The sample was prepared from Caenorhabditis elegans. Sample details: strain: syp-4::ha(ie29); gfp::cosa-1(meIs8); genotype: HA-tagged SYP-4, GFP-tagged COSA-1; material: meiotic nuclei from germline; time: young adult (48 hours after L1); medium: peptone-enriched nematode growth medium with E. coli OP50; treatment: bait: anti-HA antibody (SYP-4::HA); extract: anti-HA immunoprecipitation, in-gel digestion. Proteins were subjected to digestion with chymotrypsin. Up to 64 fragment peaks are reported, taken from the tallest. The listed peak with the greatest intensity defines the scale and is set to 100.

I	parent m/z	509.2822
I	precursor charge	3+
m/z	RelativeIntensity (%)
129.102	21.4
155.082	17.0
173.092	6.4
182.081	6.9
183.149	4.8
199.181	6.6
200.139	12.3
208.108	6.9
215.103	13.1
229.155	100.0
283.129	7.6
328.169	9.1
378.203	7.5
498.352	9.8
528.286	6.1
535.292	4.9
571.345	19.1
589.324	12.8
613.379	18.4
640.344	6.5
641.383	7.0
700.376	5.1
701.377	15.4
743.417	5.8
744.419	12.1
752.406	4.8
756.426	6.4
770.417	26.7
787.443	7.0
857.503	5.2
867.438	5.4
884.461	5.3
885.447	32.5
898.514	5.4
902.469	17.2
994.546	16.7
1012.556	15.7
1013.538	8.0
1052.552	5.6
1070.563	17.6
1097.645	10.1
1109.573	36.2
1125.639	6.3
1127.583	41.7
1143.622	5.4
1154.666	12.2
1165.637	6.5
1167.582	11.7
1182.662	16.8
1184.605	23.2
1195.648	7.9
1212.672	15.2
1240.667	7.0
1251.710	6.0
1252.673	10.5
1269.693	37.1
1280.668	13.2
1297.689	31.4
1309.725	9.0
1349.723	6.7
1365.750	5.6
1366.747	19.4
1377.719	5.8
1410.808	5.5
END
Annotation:
229.16: y2
756.43: y7
1410.81: y13
528.29: b5
770.42: b7
885.45: b8
1013.54: b9
1127.58: b10
1240.67: b11
1297.69: b12
752.41: b7-H2O
867.44: b8-H2O
1109.57: b10-H2O
1280.67: b12-NH3
640.34: b12-H2O^2
1377.72: b13-NH3
1212.67: a11
1269.69: a12
155.08: internal GP
Matches: {"DGKRALEDKNIGPL": 0.99}
Molecular formula: C65H112N20O22; Theoretical neutral mass: 1524.8260 Da; Share of listed intensity explained: 47%; Bond coverage: 8 of 13; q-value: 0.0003; Protein: NADH-ubiquinone oxidoreductase 75 kDa subunit, mitochondrial (nuo-5, Q9N4Y8); Protein positions: 158-171; Species: Caenorhabditis elegans